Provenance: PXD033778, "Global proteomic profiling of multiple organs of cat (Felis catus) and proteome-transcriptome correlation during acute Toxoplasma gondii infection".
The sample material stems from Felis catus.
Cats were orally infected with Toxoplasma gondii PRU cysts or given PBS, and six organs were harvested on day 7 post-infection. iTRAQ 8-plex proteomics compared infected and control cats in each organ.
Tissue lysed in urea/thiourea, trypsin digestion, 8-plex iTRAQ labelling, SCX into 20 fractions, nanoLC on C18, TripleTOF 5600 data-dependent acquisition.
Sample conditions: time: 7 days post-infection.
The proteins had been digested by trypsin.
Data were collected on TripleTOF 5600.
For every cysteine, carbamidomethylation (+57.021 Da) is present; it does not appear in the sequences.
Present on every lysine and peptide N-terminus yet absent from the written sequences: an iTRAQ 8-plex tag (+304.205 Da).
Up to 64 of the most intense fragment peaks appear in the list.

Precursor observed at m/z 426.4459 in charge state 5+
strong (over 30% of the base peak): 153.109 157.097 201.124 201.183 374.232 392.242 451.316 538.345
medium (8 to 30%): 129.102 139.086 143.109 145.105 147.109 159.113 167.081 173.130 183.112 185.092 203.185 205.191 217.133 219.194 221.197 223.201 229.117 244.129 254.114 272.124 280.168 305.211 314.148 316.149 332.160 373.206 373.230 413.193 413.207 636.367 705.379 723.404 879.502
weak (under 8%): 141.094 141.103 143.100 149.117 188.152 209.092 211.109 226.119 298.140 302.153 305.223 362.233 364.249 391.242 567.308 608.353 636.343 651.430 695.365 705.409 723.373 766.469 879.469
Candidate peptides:
1) SPFSVGVSPSLDLSK (confidence 99%)
Modifications: only the fixed ones | Molecular formula: C82[13C]14H158N22[15N]2O29 | Calculated mass: 2127.2037 Da | Cleavages seen: 8 of 14 | Protein's organism: Felis catus | Precursor neutral mass: 2127.193 Da | Order taken from the database: P2-F3, V5-G6, V7-L11
Fragment assignments:
| m/z | ion |
|---|---|
| 451.316 | y1 |
| 538.345 | y2 |
| 651.430 | y3 |
| 766.469 | y4 |
| 392.242 | b1 |
| 636.367 | b3 |
| 723.404 | b4 |
| 879.502 | b6 |
| 705.379 | b4-18 |
| 364.249 | a1 |
| 226.119 | int(SVG-18) |
| 244.129 | int(SVG) |
| 254.114 | int(SPS-18) |
| 272.124 | int(SPS) |
| 298.140 | int(SLD-18) |
| 314.148 | int(PFS-18) |
| 316.149 | int(SLD) |
| 332.160 | int(PFS) |
| 305.211 | cleaved tag |